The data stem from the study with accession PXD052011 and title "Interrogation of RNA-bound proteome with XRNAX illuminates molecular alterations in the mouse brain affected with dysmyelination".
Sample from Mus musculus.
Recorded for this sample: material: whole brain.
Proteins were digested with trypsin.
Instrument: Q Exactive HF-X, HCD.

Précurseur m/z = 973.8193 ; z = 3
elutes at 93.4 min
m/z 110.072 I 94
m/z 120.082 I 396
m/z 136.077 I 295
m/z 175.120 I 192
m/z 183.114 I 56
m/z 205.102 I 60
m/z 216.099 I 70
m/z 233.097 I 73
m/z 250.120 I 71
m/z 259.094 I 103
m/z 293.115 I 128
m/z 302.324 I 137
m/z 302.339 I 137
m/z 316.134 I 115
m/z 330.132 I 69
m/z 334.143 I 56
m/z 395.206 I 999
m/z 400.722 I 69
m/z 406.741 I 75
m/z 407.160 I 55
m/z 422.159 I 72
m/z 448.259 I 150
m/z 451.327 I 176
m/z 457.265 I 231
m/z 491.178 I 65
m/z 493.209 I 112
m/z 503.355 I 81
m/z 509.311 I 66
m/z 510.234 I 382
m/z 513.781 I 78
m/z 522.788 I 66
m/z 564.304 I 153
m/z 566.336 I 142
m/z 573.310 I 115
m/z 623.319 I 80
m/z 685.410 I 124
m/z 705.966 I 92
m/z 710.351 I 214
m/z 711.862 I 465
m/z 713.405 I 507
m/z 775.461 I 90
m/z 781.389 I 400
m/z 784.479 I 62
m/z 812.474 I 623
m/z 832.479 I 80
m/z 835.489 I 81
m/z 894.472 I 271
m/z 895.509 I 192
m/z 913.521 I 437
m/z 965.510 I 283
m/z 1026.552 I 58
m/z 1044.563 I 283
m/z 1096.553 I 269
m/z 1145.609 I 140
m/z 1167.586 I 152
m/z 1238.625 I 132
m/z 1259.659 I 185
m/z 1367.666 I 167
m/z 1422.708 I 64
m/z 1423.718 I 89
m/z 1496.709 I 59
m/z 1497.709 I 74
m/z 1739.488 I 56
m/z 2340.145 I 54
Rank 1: [TMTpro]-GFGFVTMTNYDEAAM[Oxidation]AIASLNGYR [0.90]
Chemical formula: C123[13C]7H196N30[15N]2O40S2
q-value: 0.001
Fragment ions: y1 (175.120) | y3 (395.206) | y14 (1497.709) | b2 (509.311) | b3 (566.336) | b4 (713.405) | b5 (812.474) | b6 (913.521) | b7 (1044.563) | b8 (1145.609) | b9 (1259.659) | b10 (1422.708) | b6-H2O (895.509) | b7-H2O (1026.552) | a4 (685.410) | a5 (784.479) | internal FG (205.102) | internal TN (216.099) | internal TM (233.097) | imm. F (120.082) | imm. Y (136.077) | b10 M+1 (1423.718)